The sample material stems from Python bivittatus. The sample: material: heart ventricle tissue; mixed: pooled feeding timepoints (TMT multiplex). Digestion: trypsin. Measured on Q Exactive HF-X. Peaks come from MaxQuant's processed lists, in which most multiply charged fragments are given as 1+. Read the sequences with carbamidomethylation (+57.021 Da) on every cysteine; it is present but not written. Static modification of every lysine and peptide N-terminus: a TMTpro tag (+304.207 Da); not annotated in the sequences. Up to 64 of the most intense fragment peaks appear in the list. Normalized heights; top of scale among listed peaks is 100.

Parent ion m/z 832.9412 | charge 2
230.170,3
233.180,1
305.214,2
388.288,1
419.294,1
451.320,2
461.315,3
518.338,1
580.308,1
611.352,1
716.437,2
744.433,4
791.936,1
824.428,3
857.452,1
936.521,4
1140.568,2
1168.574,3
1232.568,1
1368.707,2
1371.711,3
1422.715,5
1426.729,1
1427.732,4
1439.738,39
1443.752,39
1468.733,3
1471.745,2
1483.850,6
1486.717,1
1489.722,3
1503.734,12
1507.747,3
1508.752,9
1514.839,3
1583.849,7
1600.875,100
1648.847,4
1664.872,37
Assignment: RGPEM(+15.99)YCK - 0.90
Modified residues: oxidation on M5; Formula: C59[13C]14H119N15[15N]4O20S2; Precursor error: +0.4 ppm; Explained intensity: 18%; Cleavages seen: 5 of 7; Protein: Laminin subunit alpha-2-like (LOC103050826, A0A9F2WJU0); Residues: 49-56; Organism: Python bivittatus; Order not fixed by the main ion series: P3-E4, M5-Y6
Annotated peaks:
305.214  tag ion
451.320  y1
461.315  b1
518.338  b2
611.352  y2
716.437  a4
744.433  b4
824.428  prec-NH3²⁺
857.452  y4-CH4SO
1140.568  y7-CH4SO
1664.872  prec